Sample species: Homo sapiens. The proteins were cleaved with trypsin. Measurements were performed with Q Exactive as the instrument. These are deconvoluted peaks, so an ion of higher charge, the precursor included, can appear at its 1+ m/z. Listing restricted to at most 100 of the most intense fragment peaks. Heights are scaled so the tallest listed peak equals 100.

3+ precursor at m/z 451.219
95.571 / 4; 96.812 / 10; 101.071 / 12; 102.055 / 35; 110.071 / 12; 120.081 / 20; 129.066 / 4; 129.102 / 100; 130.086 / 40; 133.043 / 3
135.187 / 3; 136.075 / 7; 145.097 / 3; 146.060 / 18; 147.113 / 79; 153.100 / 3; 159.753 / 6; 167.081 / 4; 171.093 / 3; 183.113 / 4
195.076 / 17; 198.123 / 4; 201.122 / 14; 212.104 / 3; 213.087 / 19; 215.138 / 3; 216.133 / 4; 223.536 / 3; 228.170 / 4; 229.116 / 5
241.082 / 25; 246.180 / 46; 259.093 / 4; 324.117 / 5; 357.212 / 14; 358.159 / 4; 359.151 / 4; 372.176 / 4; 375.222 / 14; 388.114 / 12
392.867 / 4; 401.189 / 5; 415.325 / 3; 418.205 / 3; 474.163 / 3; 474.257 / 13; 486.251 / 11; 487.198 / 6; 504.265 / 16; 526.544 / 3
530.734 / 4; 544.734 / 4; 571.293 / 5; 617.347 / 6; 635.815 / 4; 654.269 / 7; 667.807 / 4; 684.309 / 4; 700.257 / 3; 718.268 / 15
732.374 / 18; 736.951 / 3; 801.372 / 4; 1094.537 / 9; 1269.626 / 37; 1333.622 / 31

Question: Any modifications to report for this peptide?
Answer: Yes. Modification(s): oxidation on M3.

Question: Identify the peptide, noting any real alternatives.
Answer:
1. QEM(ox)SKDLEEVK | near certain

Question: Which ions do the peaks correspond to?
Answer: 101.071 a1, 102.055 Imm-E, 129.102 y1-H2O, 130.086 y1-NH3, 147.113 y1, 198.123 int. SK-H2O, 201.122 int. DL-CO, 216.133 int. SK, 228.170 y2-H2O, 229.116 int. DL, 241.082 b2-NH3, 246.180 y2, 259.093 int. EE, 357.212 y3-H2O, 358.159 int. DLE, 372.176 int. LEE, 375.222 y3, 388.114 b3-NH3, 474.163 b4-H2O, 474.257 y8^2, 486.251 y4-H2O, 487.198 int. DLEE, 504.265 y4, 544.734 b9-H2O^2, 617.347 y5, 718.268 b6-NH3, 732.374 y6, 1094.537 y9